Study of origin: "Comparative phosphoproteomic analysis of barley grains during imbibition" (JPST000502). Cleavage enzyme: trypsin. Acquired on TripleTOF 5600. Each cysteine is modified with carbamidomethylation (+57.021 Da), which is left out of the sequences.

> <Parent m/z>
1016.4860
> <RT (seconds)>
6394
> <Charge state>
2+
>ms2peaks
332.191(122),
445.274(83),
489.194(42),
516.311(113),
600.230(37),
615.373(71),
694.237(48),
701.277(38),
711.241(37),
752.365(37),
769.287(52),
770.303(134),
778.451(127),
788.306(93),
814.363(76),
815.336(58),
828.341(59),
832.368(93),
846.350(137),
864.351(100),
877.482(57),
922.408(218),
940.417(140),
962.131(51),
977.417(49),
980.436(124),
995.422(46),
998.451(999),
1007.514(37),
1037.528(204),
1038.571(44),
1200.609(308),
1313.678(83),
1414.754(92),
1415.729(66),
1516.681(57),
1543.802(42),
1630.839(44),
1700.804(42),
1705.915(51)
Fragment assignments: 1200.609 = y10 | 1037.528 = y9 | 778.451 = y7 | 332.191 = y3 | 516.311 = y5 | 832.368 = b8 | 1414.754 = y12 | 1313.678 = y11 | 445.274 = y4 | 814.363 = b8-18 | 615.373 = y6 | 815.336 = b8-17 | 1516.681 = b13 | 977.417 = b9-18 | 995.422 = b9 | 1630.839 = y14 | 1700.804 = b15 | 1543.802 = y13 | 489.194 = b5 | 701.277 = b7-18 | 600.230 = b6-18
First choice: GTNESETLYCVYVAIGQK (prob. 99%)
Chemical formula: C88H138N22O31S
Theoretical neutral mass: 2030.9619 Da
Intensity explained: 42%
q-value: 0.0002
Observed mass: 2030.957 Da
Order not shown by the fragments: G1-E4, C10-V11, G16-K18